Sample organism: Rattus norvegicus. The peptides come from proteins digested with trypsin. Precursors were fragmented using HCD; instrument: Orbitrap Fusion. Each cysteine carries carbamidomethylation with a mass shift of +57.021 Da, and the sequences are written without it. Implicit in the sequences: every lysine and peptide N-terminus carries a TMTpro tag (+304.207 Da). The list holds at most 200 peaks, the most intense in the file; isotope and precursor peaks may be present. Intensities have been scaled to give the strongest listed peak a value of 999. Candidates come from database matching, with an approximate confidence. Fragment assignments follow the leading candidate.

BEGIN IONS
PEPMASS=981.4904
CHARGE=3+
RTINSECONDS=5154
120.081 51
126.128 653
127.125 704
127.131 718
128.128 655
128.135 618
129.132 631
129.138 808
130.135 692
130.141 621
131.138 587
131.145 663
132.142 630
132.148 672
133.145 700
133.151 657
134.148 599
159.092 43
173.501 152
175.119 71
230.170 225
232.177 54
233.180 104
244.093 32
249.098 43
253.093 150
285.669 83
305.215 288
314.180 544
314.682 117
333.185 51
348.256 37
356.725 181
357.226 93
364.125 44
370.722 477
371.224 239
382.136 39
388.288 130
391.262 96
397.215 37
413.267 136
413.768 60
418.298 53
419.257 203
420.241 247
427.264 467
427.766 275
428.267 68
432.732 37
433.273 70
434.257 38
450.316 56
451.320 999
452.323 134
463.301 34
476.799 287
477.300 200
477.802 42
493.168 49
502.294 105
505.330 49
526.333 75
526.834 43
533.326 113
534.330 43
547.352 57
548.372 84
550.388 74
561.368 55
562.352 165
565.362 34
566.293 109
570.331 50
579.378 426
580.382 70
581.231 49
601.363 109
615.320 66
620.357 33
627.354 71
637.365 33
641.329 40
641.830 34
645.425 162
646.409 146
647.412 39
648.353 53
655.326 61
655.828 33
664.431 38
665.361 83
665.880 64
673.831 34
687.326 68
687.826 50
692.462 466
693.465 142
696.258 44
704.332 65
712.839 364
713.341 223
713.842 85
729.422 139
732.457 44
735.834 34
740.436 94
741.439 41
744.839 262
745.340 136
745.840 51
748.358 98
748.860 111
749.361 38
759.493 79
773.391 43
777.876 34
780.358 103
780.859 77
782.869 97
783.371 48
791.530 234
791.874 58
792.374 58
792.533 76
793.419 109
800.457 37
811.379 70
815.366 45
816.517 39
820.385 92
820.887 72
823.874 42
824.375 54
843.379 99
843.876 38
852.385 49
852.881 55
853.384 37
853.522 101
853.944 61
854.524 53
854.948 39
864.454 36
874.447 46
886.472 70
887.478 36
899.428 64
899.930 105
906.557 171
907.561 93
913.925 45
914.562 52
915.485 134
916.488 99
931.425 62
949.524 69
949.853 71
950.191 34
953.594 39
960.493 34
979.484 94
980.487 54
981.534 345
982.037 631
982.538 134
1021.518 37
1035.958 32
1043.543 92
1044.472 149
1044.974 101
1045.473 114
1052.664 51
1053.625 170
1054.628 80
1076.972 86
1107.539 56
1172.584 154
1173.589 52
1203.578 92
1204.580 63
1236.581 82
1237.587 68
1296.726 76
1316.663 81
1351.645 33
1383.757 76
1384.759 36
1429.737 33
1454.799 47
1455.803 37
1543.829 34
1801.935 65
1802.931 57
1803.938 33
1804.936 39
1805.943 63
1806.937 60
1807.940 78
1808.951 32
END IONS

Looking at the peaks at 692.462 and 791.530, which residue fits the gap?
The peaks are 99.068 apart, matching valine (V) with residue mass 99.068.

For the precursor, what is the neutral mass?
The calculation (m/z − 1.00728) × 3 returns 2941.449 Da.

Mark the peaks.
imm F: 120.08
reporter: 126.13
reporter: 127.13
reporter: 127.13
reporter: 128.13
reporter: 128.14
reporter: 129.13
reporter: 129.14
reporter: 130.14
reporter: 130.14
reporter: 131.14
reporter: 131.15
reporter: 132.14
reporter: 132.15
reporter: 133.15
reporter: 133.15
reporter: 134.15
imm W: 159.09
tag ion: 305.22
internal EHD-H2O: 364.13
internal EHD: 382.14
a_1+: 391.26
b_1+: 419.26
y_1+: 451.32
y_1+ isotope: 452.32
b_2-CH4SO+: 502.29
y_2-H2O+: 561.37
y_2-NH3+: 562.35
b_2+: 566.29
y_2+: 579.38
y_2+ isotope: 580.38
b_3-CH4SO+: 601.36
y_7++: 620.36
a_3+: 637.37
b_3+: 665.36
b_9++: 687.33
b_9++ isotope: 687.83
y_3+: 692.46
y_3+ isotope: 693.47
b_4-CH4SO+: 729.42
b_10-H2O++: 735.83
b_10++: 744.84
b_10++ isotope: 745.34
b_10++ 2nd isotope: 745.84
b_11++: 780.36
b_11++ isotope: 780.86
y_4+: 791.53
y_4+ isotope: 792.53
b_4+: 793.42
b_5-CH4SO+: 800.46
b_12-NH3++: 815.37
b_12++: 823.87
b_12++ isotope: 824.38
b_13-H2O++: 843.38
b_13-H2O++ isotope: 843.88
b_13++: 852.39
b_13++ isotope: 852.88
b_13++ 2nd isotope: 853.38
y_12++: 853.94
b_5+: 864.45
y_5+: 906.56
y_5+ isotope: 907.56
b_6-CH4SO+: 915.49
b_6-CH4SO+ isotope: 916.49
b_6+: 979.48
b_6+ isotope: 980.49
b_7-CH4SO+: 1043.54
y_6+: 1053.63
y_6+ isotope: 1054.63
b_7+: 1107.54
b_8-CH4SO+: 1172.58
b_8-CH4SO+ isotope: 1173.59
b_8+: 1236.58
b_8+ isotope: 1237.59
y_8+: 1296.73
y_9+: 1383.76
y_9+ isotope: 1384.76
y_10+: 1454.80
y_10+ isotope: 1455.80

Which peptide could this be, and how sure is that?
NM(ox)VQADQEHDASGWFDVLQK 99%

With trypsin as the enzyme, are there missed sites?
No.

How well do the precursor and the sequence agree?
The expected m/z is 981.4915, making the error -1.1 ppm.

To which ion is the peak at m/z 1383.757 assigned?
m/z 1383.757 corresponds to y_9+, i.e. the last 9 residues (SGWFDVLQK), charge 1+.